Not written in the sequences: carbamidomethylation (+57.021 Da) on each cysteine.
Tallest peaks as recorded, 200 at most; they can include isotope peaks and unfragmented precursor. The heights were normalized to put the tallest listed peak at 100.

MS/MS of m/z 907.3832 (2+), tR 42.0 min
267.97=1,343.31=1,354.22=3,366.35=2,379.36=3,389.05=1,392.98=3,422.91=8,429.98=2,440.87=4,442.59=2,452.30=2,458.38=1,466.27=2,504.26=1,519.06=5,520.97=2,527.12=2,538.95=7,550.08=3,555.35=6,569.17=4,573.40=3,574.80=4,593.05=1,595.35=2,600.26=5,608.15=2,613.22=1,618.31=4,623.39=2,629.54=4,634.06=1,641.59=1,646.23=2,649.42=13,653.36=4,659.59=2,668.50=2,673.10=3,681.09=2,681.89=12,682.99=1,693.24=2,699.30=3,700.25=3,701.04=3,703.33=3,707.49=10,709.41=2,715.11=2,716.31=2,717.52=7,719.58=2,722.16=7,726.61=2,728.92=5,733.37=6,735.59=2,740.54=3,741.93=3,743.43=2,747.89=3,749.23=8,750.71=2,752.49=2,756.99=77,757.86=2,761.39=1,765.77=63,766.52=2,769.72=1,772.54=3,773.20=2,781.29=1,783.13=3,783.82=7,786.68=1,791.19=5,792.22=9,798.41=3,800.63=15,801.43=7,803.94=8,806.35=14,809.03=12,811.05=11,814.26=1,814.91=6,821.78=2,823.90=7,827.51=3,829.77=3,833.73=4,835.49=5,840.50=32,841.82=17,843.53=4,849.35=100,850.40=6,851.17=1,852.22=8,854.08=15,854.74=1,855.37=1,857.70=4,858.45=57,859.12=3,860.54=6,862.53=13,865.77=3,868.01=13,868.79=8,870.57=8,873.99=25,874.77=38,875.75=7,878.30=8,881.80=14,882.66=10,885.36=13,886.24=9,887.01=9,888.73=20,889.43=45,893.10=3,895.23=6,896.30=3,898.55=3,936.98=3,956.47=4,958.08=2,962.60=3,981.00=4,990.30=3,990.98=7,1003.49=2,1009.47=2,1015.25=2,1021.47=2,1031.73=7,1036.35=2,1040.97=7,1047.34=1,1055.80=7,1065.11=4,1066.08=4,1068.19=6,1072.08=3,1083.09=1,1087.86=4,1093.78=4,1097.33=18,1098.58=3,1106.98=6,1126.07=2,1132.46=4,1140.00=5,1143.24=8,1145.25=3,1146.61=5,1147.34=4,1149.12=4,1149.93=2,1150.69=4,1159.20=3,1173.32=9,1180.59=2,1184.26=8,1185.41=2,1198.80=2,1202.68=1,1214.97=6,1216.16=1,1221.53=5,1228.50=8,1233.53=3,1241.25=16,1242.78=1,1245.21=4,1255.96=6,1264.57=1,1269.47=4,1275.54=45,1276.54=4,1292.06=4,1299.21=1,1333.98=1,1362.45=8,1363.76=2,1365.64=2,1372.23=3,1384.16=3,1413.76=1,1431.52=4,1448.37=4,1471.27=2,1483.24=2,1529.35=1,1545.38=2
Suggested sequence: VLTQMGSPHNPIS(+79.97)S(+79.97)VS [0.60]; VLTQMGSPHNPISS(+79.97)VS(+79.97) [0.20]
Observed mass: 1812.752 Da
Annotated peaks for the leading candidate: 538.95 = y4; 555.35 = b5-H2O; 699.30 = b7-H2O; 700.25 = b7-NH3; 749.23 = y6; 792.22 = y14-H2O++; 809.03 = y15-H3PO4++; 858.45 = parent-H3PO4++; 1097.33 = y9; 1184.26 = y10; 1185.41 = y10 isotope; 1241.25 = y11; 1275.54 = b12; 1276.54 = b12 isotope

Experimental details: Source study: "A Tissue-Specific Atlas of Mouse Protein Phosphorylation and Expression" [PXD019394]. Sample from Mus musculus. Experimental condition: run type: fraction series; material: testis; extract: phosphopeptides, SCX-IMAC enrichment; fraction: 2. Protease for the digest: trypsin. Note that the data were acquired on LTQ Orbitrap with CID fragmentation. Expect fragment mass errors of up to 0.5 m/z.